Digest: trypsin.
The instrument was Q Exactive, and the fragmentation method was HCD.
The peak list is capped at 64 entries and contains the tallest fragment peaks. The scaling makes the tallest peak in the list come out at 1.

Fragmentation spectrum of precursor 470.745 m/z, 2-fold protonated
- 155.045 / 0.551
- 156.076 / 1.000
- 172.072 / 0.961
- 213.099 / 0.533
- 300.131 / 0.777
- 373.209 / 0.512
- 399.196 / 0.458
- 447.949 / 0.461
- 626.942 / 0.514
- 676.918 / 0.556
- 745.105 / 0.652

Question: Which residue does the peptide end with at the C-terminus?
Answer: Histidine [H].

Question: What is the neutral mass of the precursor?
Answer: Applying (m/z − 1.00728) × 2 yields 939.475 Da.

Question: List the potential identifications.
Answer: GNVAVTVSGH (confidence 99%)

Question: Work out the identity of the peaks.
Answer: 155.045 = b(2)-NH3; 156.076 = y(1); 172.072 = b(2); 213.099 = y(2); 300.131 = y(3); 399.196 = y(4)

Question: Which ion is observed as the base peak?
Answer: At m/z 156.076: y(1), corresponding to the last residue (H), charge 1+.

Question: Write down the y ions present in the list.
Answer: y1, y2, y3 and y4.